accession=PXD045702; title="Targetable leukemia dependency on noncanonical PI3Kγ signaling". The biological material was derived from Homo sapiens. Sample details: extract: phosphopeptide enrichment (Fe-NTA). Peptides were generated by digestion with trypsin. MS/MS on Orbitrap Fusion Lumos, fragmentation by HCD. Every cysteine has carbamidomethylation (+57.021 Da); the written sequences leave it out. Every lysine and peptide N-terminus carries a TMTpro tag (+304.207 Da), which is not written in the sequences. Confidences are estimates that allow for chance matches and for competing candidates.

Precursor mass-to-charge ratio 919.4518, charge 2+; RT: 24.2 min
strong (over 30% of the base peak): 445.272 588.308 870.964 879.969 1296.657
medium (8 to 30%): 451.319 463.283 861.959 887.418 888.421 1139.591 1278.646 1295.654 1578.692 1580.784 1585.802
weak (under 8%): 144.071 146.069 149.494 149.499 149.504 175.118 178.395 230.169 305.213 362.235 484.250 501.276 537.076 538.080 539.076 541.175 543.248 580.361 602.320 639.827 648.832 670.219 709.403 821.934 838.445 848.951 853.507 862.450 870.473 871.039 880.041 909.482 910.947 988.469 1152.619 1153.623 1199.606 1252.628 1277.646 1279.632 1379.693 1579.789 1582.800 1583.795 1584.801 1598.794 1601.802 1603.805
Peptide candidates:
1. GT(ph)PPLTPSDSPQTR - confident, 99%
Modified residues: phosphorylation on T2 | Molecular formula: C69[13C]7H126N19[15N]2O29P | Monoisotopic mass: 1836.8943 Da | Precursor error: -2.9 ppm | Matched intensity: 27% | Taxon: Homo sapiens | Order not fixed by the main ion series: P3-L5, P7-D9, P11-T13
Ion assignments: 175.12: y1+ | 501.28: y4+ | 588.31: y5+ | 887.42: y8+ | 988.47: y9+ | 1295.65: y12+ | 362.24: b1+ | 543.25: b2+ | 484.25: y4-NH3+ | 1277.65: y12-H2O+ | 445.27: b2-H3PO4+ | 853.51: b6-H3PO4+ | 1152.62: b9-H3PO4+ | 910.95: precursor-NH3++ | 305.21: intact tag | 1153.62: b9-H3PO4+ iso1